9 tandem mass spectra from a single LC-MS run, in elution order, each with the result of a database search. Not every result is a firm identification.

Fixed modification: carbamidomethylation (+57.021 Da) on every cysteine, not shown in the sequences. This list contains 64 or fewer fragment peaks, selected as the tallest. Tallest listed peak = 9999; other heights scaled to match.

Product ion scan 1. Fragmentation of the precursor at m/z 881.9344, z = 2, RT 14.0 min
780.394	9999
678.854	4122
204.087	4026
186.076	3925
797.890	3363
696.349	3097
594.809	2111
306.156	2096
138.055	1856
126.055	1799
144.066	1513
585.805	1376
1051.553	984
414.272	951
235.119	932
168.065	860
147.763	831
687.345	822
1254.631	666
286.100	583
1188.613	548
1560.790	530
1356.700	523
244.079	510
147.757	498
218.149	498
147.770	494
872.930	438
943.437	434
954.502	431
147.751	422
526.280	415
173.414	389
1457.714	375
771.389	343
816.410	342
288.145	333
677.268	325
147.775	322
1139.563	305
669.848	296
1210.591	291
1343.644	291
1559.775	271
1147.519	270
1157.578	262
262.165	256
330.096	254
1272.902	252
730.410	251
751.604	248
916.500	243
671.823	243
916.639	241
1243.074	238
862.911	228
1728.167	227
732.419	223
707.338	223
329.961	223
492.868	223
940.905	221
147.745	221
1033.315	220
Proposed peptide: not identified

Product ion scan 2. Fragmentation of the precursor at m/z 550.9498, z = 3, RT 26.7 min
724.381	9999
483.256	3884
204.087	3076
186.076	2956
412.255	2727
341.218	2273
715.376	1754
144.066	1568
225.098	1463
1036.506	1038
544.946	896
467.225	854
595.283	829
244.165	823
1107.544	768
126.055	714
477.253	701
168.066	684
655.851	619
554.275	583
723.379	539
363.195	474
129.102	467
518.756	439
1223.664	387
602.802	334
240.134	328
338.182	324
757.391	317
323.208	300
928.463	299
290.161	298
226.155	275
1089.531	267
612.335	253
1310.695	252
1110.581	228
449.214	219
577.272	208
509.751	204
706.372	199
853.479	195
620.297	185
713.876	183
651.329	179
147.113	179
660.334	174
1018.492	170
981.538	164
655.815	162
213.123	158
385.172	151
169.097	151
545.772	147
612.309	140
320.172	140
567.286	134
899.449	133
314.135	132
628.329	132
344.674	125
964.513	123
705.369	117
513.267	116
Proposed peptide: HSLEQKPT[HexNAc]DAPPK [likely, 65%]; else none of these [unlikely, 35%]
Labelled peaks:
724.381	9999 ?
483.256	3884 int(EQKP)
204.087	3076 ?
186.076	2956 ?
412.255	2727 y4
341.218	2273 y3
715.376	1754 ?
144.066	1568 ?
225.098	1463 b2
1036.506	1038 ?
544.946	896 p-H2O^3
467.225	854 b4
595.283	829 b5
244.165	823 y2
1107.544	768 ?
126.055	714 ?
477.253	701 ?
168.066	684 ?
655.851	619 ?
554.275	583 b8-NH3^2
723.379	539 b6
363.195	474 ?
129.102	467 y1-H2O
518.756	439 ?
1223.664	387 ?
602.802	334 ?
240.134	328 ?
338.182	324 b3
757.391	317 y12^2
323.208	300 y3-H2O
928.463	299 y7
290.161	298 ?
226.155	275 y2-H2O
1089.531	267 ?
612.335	253 ?
1310.695	252 ?
1110.581	228 ?
449.214	219 b4-H2O
577.272	208 b5-H2O
509.751	204 ?
706.372	199 ?
853.479	195 ?
620.297	185 b9^2
713.876	183 y11^2
651.329	179 ?
147.113	179 y1
660.334	174 ?
1018.492	170 ?
981.538	164 ?
655.815	162 b10^2
213.123	158 ?
385.172	151 ?
169.097	151 ?
545.772	147 ?
612.309	140 ?
320.172	140 b3-H2O
567.286	134 a5
899.449	133 ?
314.135	132 ?
628.329	132 ?
344.674	125 ?
964.513	123 ?
705.369	117 b6-H2O
513.267	116 ?

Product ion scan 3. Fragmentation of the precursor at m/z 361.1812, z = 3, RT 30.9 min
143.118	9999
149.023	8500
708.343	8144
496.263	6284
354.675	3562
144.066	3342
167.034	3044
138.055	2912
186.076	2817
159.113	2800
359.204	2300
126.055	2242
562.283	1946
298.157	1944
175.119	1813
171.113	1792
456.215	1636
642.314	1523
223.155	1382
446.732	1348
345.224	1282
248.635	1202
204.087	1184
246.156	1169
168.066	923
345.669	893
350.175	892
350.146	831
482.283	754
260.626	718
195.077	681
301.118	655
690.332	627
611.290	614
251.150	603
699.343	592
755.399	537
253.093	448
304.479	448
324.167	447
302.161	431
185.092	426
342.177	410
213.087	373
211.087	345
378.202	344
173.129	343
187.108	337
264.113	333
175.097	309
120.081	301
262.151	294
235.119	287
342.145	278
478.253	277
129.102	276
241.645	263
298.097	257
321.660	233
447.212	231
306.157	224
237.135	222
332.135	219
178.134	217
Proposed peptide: not identified

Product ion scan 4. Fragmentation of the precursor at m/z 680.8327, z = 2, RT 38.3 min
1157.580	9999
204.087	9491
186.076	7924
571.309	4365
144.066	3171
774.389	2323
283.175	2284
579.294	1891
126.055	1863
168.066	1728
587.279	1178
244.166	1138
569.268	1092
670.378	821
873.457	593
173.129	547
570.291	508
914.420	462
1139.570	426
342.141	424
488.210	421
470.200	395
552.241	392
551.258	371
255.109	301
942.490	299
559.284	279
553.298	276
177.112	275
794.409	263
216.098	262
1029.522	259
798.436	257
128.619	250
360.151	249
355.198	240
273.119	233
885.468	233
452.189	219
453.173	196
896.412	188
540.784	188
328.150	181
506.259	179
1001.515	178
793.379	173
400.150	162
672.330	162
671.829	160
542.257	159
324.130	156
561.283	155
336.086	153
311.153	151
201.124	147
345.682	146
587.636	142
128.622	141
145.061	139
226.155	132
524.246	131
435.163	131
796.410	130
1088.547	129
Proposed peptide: AGSGSQVPT[HexNAc]EPK [probable, 85%]; else none of these [unlikely, 15%]
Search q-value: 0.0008 | Protein match: Syndecan-4 (SDC4, P31431) | Residues: 93-104
Labelled peaks:
1157.580	9999 ?
204.087	9491 ?
186.076	7924 ?
571.309	4365 ?
144.066	3171 ?
774.389	2323 y5
283.175	2284 ?
579.294	1891 ?
126.055	1863 ?
168.066	1728 ?
587.279	1178 b7
244.166	1138 y2
569.268	1092 b7-H2O
670.378	821 ?
873.457	593 y6
173.129	547 ?
570.291	508 ?
914.420	462 ?
1139.570	426 ?
342.141	424 b5-H2O
488.210	421 b6
470.200	395 b6-H2O
552.241	392 ?
551.258	371 ?
255.109	301 b4-H2O
942.490	299 ?
559.284	279 a7
553.298	276 ?
177.112	275 ?
794.409	263 ?
216.098	262 b3
1029.522	259 ?
798.436	257 ?
128.619	250 ?
360.151	249 b5
355.198	240 y3-H2O
273.119	233 b4
885.468	233 ?
452.189	219 ?
453.173	196 ?
896.412	188 ?
540.784	188 ?
328.150	181 ?
506.259	179 ?
1001.515	178 y7
793.379	173 ?
400.150	162 ?
672.330	162 p-H2O^2 M+1
671.829	160 p-H2O^2
542.257	159 ?
324.130	156 ?
561.283	155 ?
336.086	153 ?
311.153	151 ?
201.124	147 ?
345.682	146 ?
587.636	142 ?
128.622	141 ?
145.061	139 ?
226.155	132 y2-H2O
524.246	131 ?
435.163	131 ?
796.410	130 ?
1088.547	129 y8

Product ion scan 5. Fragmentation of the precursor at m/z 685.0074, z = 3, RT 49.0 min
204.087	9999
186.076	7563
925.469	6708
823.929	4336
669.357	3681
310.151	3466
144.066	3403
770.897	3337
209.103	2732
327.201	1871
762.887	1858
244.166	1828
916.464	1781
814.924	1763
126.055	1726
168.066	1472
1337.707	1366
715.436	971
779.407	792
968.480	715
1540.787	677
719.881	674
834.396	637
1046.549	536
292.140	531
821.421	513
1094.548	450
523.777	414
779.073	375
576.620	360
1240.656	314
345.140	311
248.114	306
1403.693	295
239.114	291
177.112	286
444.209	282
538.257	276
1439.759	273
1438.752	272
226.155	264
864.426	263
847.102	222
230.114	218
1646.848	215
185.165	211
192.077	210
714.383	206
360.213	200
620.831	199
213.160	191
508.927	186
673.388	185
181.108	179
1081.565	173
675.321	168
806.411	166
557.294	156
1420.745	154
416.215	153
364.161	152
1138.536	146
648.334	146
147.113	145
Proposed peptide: not identified

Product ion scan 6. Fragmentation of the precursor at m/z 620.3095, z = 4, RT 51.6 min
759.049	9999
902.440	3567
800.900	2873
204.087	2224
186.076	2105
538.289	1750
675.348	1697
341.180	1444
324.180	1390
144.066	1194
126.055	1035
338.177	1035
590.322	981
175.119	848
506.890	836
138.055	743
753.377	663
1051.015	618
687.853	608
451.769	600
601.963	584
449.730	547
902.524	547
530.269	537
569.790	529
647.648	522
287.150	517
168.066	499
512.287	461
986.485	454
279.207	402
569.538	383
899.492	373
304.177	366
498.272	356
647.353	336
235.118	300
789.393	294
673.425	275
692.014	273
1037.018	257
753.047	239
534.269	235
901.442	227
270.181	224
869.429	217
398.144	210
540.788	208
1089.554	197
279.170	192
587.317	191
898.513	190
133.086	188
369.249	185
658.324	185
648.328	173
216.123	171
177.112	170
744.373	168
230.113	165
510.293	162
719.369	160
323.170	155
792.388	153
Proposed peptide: no confident match

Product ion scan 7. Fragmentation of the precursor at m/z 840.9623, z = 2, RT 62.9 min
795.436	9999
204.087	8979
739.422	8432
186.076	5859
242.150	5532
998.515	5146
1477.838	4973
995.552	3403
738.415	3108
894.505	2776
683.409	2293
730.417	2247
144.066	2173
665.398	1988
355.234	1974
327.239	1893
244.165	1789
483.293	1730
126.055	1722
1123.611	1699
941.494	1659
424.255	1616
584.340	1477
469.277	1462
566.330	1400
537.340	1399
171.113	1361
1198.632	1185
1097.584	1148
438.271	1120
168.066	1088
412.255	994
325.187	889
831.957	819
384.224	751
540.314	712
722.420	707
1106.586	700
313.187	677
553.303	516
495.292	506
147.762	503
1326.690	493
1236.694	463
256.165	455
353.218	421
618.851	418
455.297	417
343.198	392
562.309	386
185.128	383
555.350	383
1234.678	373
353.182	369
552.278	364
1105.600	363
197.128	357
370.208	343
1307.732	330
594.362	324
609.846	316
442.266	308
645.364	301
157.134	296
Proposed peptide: VAALQTVGPT[HexNAc]AGPAPK [probable, 85%]; else none of these [unlikely, 15%]
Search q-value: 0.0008 | Protein match: Uncharacterized protein KIAA2013 (KIAA2013, Q8IYS2) | Residues: 215-230
Labelled peaks:
795.436	9999 ?
204.087	8979 ?
739.422	8432 ?
186.076	5859 ?
242.150	5532 b3
998.515	5146 y9
1477.838	4973 ?
995.552	3403 ?
738.415	3108 ?
894.505	2776 ?
683.409	2293 b7
730.417	2247 ?
144.066	2173 ?
665.398	1988 b7-H2O
355.234	1974 b4
327.239	1893 a4
244.165	1789 y2
483.293	1730 b5
126.055	1722 ?
1123.611	1699 ?
941.494	1659 y8
424.255	1616 ?
584.340	1477 b6
469.277	1462 y5
566.330	1400 b6-H2O
537.340	1399 ?
171.113	1361 b2
1198.632	1185 y11
1097.584	1148 y10
438.271	1120 ?
168.066	1088 ?
412.255	994 y4
325.187	889 int(LQT-H2O)
831.957	819 p-H2O^2
384.224	751 int(AALQ)
540.314	712 y6
722.420	707 b8-H2O
1106.586	700 ?
313.187	677 int(ALQ)
553.303	516 ?
495.292	506 ?
147.762	503 ?
1326.690	493 y12
1236.694	463 ?
256.165	455 int(AAL)
353.218	421 ?
618.851	418 ?
455.297	417 a5
343.198	392 int(LQT)
562.309	386 ?
185.128	383 ?
555.350	383 ?
1234.678	373 ?
353.182	369 ?
552.278	364 ?
1105.600	363 ?
197.128	357 ?
370.208	343 ?
1307.732	330 ?
594.362	324 ?
609.846	316 ?
442.266	308 int(LQTV)
645.364	301 ?
157.134	296 ?

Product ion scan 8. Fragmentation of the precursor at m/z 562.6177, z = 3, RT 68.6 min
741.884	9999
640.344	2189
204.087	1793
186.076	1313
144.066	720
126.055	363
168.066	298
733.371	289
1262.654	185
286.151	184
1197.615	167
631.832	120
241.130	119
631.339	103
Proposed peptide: unidentified

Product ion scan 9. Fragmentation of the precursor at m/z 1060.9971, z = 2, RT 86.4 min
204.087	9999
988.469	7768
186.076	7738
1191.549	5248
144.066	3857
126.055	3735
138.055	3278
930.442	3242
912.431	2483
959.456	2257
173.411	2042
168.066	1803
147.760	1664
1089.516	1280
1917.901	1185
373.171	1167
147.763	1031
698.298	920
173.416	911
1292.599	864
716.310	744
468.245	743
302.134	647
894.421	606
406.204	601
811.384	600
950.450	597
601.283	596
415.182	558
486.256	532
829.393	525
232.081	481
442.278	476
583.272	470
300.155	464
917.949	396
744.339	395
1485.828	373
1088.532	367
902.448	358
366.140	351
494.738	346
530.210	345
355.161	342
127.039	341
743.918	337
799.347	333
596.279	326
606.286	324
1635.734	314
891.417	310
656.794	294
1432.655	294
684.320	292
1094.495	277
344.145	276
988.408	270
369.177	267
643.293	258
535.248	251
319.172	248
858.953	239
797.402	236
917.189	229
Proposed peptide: SVDALDDLTPPST[HexNAc]AESGSR [possible, 50%]; else SVDALDDLTPPS[HexNAc]TAESGSR [unlikely, 35%]
Localization is not certain.
Protein match: Lipolysis-stimulated lipoprotein receptor (LSR, Q86X29) | Residues: 493-511
Labelled peaks (top candidate):
204.087	9999 ?
988.469	7768 ?
186.076	7738 ?
1191.549	5248 y10
144.066	3857 ?
126.055	3735 ?
138.055	3278 ?
930.442	3242 b9
912.431	2483 b9-H2O
959.456	2257 ?
173.411	2042 ?
168.066	1803 ?
147.760	1664 ?
1089.516	1280 ?
1917.901	1185 ?
373.171	1167 b4
147.763	1031 ?
698.298	920 b7-H2O
173.416	911 ?
1292.599	864 y11
716.310	744 b7
468.245	743 b5-H2O
302.134	647 b3
894.421	606 ?
406.204	601 y4
811.384	600 b8-H2O
950.450	597 ?
601.283	596 b6
415.182	558 int(DALD)
486.256	532 b5
829.393	525 b8
232.081	481 ?
442.278	476 ?
583.272	470 b6-H2O
300.155	464 int(DAL)
917.949	396 ?
744.339	395 ?
1485.828	373 ?
1088.532	367 ?
902.448	358 a9
366.140	351 ?
494.738	346 ?
530.210	345 ?
355.161	342 b4-H2O
127.039	341 ?
743.918	337 ?
799.347	333 ?
596.279	326 y10^2
606.286	324 y6
1635.734	314 y14
891.417	310 ?
656.794	294 ?
1432.655	294 ?
684.320	292 ?
1094.495	277 y9
344.145	276 int(LDD)
988.408	270 ?
369.177	267 ?
643.293	258 ?
535.248	251 y5
319.172	248 y3
858.953	239 ?
797.402	236 ?
917.189	229 ?

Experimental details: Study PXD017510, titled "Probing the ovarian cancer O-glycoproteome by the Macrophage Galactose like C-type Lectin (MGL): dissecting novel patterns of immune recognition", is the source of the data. This sample is of Homo sapiens origin. Sample conditions: strain: OVCAR-3; material: total cell lysate; genotype: COSMC knockout (SimpleCell); medium: RPMI 1640 with 10% fetal calf serum; health: ovarian cancer; extract: VVA lectin weak affinity chromatography Tn-glycopeptide enrichment. Digested with trypsin. Fragmentation: HCD; instrument: Orbitrap Fusion.